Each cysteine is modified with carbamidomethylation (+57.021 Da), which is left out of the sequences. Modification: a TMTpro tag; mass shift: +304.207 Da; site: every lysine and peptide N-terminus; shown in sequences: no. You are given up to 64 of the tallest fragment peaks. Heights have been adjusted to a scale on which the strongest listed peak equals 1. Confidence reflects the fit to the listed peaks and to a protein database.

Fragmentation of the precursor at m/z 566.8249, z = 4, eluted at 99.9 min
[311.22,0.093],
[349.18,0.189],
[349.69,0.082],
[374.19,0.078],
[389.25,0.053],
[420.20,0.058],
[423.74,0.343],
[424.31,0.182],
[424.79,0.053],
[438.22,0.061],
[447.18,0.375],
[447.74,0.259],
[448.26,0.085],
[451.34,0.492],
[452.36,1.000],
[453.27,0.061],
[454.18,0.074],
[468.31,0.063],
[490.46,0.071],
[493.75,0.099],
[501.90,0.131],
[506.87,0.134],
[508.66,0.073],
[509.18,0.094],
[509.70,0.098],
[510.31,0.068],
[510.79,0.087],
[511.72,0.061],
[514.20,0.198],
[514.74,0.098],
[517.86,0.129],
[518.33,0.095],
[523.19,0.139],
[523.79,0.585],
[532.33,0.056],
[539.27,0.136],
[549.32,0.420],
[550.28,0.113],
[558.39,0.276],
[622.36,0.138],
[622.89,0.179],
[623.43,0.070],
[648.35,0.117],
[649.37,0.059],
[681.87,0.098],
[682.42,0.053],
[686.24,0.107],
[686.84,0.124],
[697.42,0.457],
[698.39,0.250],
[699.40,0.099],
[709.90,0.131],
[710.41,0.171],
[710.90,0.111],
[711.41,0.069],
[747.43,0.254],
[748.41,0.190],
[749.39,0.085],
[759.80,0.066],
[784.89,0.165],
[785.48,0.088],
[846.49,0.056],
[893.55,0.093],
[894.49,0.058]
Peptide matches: {"DIDVVGNLLQPVMDK": "very high, 99%"}
Mods: only the fixed ones
Molecular formula: C88[13C]14H172N20[15N]4O30S
Backbone bonds with an ion: 9 of 14
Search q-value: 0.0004
Protein match: Iron(III) dicitrate transport system, periplasmic iron-binding protein FecB (KY5_3421, A0A291Q9R6)
Residues: 113-127
Observed mass: 2263.270 Da
Fragment annotation: 451.34 (y1 +K); 697.42 (y3 +MD); 893.55 (y5 +PV); 447.18 (y5^2+); 709.90 (y10^2+); 759.80 (y11^2+ +V); 420.20 (b1 +D); 648.35 (b3 +ID); 747.43 (b4 +V); 846.49 (b5 +V); 423.74 (b5^2+); 452.36 (b6^2+ +G); 622.36 (b9^2+ +NLL); 549.32 (y2-NH3); 550.28 (y2-NH3 M+1); 649.37 (b3 M+1); 698.39 (y3 M+1); 894.49 (y5 M+1)

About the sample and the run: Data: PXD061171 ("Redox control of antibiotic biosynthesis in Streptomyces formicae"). Sample species: Streptomyces formicae. Cleaved with trypsin. Spectra were acquired by CID fragmentation; the instrument was Orbitrap Eclipse. Expect fragment mass errors of up to 0.5 m/z.